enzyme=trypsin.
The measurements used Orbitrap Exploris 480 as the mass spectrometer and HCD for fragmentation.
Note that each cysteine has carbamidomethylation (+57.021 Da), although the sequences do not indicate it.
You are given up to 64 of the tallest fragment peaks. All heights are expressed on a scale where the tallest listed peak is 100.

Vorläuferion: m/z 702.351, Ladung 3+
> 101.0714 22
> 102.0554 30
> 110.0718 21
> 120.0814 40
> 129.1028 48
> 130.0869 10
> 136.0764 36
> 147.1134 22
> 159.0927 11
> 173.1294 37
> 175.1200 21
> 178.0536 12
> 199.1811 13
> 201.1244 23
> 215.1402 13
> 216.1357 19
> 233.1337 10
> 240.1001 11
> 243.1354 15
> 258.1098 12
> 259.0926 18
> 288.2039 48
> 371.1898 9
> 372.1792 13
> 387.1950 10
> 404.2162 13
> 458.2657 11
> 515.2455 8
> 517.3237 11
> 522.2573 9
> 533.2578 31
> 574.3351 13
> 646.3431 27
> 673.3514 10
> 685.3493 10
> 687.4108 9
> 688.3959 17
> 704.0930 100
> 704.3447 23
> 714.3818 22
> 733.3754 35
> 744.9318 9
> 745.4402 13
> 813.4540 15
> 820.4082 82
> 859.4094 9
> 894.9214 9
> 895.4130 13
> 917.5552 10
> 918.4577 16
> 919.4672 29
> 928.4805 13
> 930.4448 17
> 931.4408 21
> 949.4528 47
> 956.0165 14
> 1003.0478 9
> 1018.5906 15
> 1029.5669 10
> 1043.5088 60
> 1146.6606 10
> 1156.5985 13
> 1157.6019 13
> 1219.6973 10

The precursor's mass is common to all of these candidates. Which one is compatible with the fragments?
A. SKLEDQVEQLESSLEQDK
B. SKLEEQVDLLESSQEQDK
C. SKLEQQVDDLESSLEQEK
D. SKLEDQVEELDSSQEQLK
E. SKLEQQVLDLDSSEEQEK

SKLEQQVDDLESSLEQEK, candidate C.

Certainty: high, 99%
Matched peaks:
mz,ion
101.0714,immonium Q
102.0554,immonium E
129.1028,y1-H2O
130.0869,y1-NH3
147.1134,y1
216.1357,b2
387.1950,y3-NH3
404.2162,y3
458.2657,b4
515.2455,y4-H2O
522.2573,b9++
533.2578,y4
646.3431,y5
714.3818,b6
733.3754,y6
813.4540,b7
820.4082,y7
928.4805,b8
931.4408,y8-H2O
949.4528,y8
1043.5088,b9
1156.5985,b10
1157.6019,b10 M+1